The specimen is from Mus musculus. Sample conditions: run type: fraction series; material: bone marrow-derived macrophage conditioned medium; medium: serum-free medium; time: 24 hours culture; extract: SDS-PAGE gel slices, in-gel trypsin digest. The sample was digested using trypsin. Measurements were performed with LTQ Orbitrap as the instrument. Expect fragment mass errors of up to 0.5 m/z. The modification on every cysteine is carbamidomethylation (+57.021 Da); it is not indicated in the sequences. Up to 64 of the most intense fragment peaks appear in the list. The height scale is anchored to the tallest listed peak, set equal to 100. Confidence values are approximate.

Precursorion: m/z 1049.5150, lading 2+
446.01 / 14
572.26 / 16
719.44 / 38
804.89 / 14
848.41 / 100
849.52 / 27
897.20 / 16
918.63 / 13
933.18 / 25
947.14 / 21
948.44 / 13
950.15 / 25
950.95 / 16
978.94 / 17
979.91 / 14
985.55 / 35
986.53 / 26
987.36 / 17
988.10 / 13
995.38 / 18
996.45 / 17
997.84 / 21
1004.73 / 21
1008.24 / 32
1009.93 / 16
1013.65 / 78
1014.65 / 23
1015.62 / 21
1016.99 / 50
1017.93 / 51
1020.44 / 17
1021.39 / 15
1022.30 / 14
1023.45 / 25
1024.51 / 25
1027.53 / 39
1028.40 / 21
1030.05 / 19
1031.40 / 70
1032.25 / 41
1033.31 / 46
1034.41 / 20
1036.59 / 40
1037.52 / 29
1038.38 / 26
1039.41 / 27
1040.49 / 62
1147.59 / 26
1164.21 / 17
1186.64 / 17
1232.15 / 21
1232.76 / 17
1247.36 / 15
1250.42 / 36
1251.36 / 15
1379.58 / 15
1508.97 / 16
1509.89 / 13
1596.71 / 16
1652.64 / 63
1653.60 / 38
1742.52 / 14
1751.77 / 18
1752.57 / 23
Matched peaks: 719.44 y6, 848.41 y7, 1147.59 y10, 1508.97 y13, 1652.64 y15, 1751.77 y16, 950.15 y17(2+), 985.55 y18(2+), 446.01 b5, 1250.42 b13, 1379.58 b14, 572.26 y5 or b7-H2O, 1040.49 prec-H2O(2+), 849.52 y7 13C, 1251.36 b13 13C, 1509.89 y13 13C, 1653.60 y15 13C, 1752.57 y16 13C
Candidates:
- GAAM[+15.9949]VGSDM[+15.9949]VVTVEFTNPLK 0.99
Modifications: oxidation on M4 and oxidation on M9; Elemental formula: C90H148N22O31S2; Species: Mus musculus